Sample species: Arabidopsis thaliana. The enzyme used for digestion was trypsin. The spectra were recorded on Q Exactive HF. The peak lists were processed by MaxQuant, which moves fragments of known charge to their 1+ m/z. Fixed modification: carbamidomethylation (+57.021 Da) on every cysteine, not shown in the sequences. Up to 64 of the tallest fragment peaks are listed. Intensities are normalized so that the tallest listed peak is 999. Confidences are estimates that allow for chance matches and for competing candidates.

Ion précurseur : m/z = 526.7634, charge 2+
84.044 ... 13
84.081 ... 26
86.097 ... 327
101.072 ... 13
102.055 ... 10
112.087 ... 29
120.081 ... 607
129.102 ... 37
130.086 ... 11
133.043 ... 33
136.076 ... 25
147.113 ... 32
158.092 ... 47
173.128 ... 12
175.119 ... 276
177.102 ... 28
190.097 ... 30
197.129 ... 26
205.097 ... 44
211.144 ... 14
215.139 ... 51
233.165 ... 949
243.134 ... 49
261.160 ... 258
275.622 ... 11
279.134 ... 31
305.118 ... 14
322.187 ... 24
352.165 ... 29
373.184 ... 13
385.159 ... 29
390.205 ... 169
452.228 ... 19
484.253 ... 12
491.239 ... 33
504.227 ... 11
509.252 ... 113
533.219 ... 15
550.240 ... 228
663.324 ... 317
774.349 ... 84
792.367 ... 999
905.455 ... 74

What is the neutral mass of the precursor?
1051.512 Da = 2 × (m/z − 1.00728).

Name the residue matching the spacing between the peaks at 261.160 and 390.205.
It works out to 129.045, which fits glutamate (E) (residue mass 129.043).

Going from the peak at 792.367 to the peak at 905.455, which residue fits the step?
The spacing comes out at 113.088. That corresponds to leucine or isoleucine (L/I), residue mass 113.084.

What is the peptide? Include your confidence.
1. FIELCSQR, 99%

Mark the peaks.
175.119 -> y1 | 550.240 -> y4 | 275.622 -> y4(2+) | 792.367 -> y6 | 905.455 -> y7 | 261.160 -> b2 | 390.205 -> b3 | 663.324 -> b5 | 158.092 -> y1-17 | 373.184 -> y3-17 | 533.219 -> y4-17 | 774.349 -> y6-18 | 233.165 -> a2 | 215.139 -> internal-IE-28 | 243.134 -> internal-IE | 84.044 -> imm. E-18 | 86.097 -> imm. L/I | 101.072 -> imm. Q | 102.055 -> imm. E | 112.087 -> imm. R-17 | 120.081 -> imm. F | 133.043 -> imm. C(cam)